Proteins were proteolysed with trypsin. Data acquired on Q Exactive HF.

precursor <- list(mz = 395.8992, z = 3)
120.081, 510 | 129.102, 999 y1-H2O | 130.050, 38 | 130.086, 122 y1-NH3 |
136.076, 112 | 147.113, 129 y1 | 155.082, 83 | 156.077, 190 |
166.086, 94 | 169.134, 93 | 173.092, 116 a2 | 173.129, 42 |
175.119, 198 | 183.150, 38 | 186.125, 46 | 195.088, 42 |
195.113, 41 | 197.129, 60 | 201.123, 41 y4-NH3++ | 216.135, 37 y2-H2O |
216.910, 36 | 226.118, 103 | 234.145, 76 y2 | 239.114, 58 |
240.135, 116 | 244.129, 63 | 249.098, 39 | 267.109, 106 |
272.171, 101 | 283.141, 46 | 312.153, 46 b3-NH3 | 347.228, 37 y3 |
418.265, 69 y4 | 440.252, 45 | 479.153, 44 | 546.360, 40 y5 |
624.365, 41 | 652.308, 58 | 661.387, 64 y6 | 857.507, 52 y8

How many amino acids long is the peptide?
It has 11 residues.

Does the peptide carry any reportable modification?
No modifications to list.

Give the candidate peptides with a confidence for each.
1) AEKPVDKALSK [99%]